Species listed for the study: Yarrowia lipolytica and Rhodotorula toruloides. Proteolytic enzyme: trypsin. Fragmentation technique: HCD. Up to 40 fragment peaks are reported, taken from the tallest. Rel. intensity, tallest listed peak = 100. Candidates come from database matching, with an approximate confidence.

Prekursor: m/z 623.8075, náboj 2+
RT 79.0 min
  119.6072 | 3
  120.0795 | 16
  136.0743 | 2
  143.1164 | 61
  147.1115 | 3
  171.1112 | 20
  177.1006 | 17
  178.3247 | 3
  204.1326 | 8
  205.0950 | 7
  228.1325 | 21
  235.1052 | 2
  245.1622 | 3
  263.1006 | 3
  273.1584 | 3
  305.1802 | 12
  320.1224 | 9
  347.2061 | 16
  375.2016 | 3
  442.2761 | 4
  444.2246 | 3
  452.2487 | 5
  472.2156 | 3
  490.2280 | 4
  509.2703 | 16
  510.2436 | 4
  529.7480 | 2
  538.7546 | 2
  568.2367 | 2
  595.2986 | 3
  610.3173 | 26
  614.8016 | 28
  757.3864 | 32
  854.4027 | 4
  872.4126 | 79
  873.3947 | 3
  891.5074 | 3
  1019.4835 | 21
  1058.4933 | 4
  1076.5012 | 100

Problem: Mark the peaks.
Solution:
120.0795 → Imm-F
143.1164 → a(2)
147.1115 → y(1)
171.1112 → b(2)
177.1006 → GF-CO internal
204.1326 → y(2)
205.0950 → GF internal
228.1325 → b(3)
235.1052 → FD-CO internal
263.1006 → FD internal
305.1802 → y(3)
320.1224 → GFD internal
347.2061 → a(4)
375.2016 → b(4)
452.2487 → y(4)
472.2156 → b(5)-H2O
490.2280 → b(5)
509.2703 → y(5)
510.2436 → y(9)(2+)
529.7480 → y(10)-H2O(2+)
538.7546 → y(10)(2+)
595.2986 → y(11)(2+)
610.3173 → y(6)
614.8016 → p-H2O(2+)
757.3864 → y(7)
854.4027 → y(8)-H2O
872.4126 → y(8)
1019.4835 → y(9)
1058.4933 → y(10)-H2O
1076.5012 → y(10)

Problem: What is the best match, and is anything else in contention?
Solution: GLGFDFTGFTGK
Probability: 99%

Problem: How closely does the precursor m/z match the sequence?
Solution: Taking 623.8088 as the calculated m/z, the error equals -2.0 ppm.

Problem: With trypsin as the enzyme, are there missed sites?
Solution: There are none.

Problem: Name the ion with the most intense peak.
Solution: m/z 1076.5012 = y(10); the last 10 residues (GFDFTGFTGK), charge 1+.